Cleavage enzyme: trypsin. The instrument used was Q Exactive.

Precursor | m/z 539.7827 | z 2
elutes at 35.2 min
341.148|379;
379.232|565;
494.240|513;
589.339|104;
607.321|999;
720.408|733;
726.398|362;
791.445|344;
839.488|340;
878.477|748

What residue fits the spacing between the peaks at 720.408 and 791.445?
That is a gap of 71.037, so it matches alanine (A) (residue mass 71.037).

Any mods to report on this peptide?
No, nothing to report.

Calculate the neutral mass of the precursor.
Neutral mass = 2 × (m/z − 1.00728) = 1077.551 Da.

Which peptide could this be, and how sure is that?
1. EASALLDGFR (confidence 99%)

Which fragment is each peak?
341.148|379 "b4-H2O";
379.232|565 "?";
494.240|513 "y4";
589.339|104 "?";
607.321|999 "y5";
720.408|733 "y6";
726.398|362 "?";
791.445|344 "y7";
839.488|340 "?";
878.477|748 "y8"